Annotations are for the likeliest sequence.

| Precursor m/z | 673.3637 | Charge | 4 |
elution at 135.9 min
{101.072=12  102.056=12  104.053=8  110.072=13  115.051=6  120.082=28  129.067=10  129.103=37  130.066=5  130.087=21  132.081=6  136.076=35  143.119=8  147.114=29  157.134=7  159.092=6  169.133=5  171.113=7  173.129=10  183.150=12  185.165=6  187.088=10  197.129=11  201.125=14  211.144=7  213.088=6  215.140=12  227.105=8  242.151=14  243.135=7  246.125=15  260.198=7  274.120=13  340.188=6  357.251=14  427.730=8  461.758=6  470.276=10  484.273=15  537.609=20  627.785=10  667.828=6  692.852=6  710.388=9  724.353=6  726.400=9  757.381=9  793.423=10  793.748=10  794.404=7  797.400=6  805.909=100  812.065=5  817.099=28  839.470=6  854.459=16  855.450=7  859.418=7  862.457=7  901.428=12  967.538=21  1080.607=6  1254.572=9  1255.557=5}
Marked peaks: 147.114 y1 +K, 260.198 y2 +L, 357.251 y3 +P, 901.428 y8, 692.852 y12++, 757.381 y13++ +E, 805.909 y14++ +P, 537.609 y14+++, 862.457 y15++ +I, 793.423 y20+++, 817.099 y21+++ +A, 129.067 b2 +GA, 242.151 b3 +L, 726.400 b7, 854.459 b8 +Q, 427.730 b8++, 967.538 b9 +L, 484.273 b9++, 129.103 y1-H2O, 130.087 y1-NH3, 797.400 y14-NH3++, 101.072 a2, 183.150 IP-CO internal, 211.144 IP internal, 215.140 EL-CO internal, 227.105 PE internal, 243.135 EL internal, 340.188 IPE internal, 470.276 LAER internal, 710.388 PELVRN(deam) internal, 102.056 imm E
Candidate peptides:
#1 GALAERQQLIPELVRN(deam)GDEENPLK	95%
Chemical formula: C115H192N34O40
Error: +8.2 ppm
Intensity explained: 61%
Protein match: RNA-binding protein 5 (RBM5, P52756)
Protein positions: 590-613
Stretches of unproven order: G1-A2, E5-Q7, L13-N16, G17-N21

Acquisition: The sample was obtained from Homo sapiens. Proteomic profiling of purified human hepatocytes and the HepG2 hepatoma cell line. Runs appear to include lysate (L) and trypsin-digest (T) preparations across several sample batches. Recorded for this sample: method: Q Exactive, LC-MS/MS. Protease used: trypsin. Ion dissociation was performed by HCD.